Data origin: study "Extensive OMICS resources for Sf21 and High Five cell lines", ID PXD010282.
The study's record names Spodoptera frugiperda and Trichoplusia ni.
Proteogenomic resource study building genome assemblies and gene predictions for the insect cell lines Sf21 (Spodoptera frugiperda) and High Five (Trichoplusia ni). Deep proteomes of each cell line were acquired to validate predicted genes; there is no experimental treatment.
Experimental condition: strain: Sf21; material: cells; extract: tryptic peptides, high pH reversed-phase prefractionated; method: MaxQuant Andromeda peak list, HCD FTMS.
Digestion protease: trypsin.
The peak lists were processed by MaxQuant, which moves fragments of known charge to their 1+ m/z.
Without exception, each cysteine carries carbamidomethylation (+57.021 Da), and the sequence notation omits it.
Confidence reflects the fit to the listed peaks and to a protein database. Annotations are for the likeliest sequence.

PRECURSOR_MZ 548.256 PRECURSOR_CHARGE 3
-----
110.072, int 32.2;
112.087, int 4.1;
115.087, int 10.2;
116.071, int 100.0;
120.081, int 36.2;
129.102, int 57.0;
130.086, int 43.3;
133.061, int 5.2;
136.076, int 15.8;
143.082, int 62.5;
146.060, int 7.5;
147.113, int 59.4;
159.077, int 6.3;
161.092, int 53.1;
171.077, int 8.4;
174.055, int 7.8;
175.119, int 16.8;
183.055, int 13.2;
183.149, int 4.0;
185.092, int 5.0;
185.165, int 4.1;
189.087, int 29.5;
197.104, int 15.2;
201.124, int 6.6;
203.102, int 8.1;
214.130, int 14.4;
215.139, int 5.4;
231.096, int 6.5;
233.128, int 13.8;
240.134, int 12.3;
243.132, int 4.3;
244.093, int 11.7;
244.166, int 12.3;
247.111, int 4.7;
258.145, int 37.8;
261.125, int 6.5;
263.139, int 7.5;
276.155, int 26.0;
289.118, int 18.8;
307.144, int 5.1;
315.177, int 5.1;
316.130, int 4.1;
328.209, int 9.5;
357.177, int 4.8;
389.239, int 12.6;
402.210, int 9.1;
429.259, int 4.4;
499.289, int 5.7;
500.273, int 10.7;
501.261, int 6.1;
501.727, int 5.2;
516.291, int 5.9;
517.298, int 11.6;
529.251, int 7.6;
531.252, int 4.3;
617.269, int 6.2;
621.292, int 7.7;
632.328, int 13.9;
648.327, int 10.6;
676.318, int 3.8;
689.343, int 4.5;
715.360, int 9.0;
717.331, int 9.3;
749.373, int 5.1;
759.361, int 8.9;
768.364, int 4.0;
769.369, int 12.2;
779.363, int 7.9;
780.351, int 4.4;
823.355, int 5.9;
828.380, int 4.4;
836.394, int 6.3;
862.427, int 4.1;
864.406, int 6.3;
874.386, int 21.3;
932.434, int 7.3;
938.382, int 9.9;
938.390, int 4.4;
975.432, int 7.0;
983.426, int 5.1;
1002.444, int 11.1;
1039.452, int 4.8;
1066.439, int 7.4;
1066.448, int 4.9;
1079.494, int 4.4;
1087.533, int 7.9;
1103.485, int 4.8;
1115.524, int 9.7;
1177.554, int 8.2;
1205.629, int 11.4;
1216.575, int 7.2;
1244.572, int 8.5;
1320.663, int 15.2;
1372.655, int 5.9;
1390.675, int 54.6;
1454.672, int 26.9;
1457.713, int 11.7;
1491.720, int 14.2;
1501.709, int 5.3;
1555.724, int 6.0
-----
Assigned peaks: 112.09 = immonium R-NH3, 120.08 = immonium F, 129.10 = y1-H2O+, 130.09 = y1-NH3+, 147.11 = y1+, 161.09 = a2+, 171.08 = b2-H2O+, 189.09 = b2+, 258.15 = y2-H2O+, 276.16 = y2+, 315.18 = TGR internal, 357.18 = DQL internal, 389.24 = y3+, 402.21 = b4+, 499.29 = y4-H2O+, 500.27 = y4-NH3+, 517.30 = y4+, 529.25 = GRPW(diox) internal, 632.33 = y5+, 715.36 = y6-CH4SO+, 717.33 = b6+, 779.36 = y6+, 862.43 = y7-CH4SO+, 864.41 = b7+, 1177.55 = y9-CH4SO+, 1390.68 = y11-CH4SO+, 1454.67 = y11+, 1491.72 = y12-CH4SO+, 1555.72 = y12+
Best candidate: STGRPW(diox)FM(ox)DQLEK
Certainty: more likely than not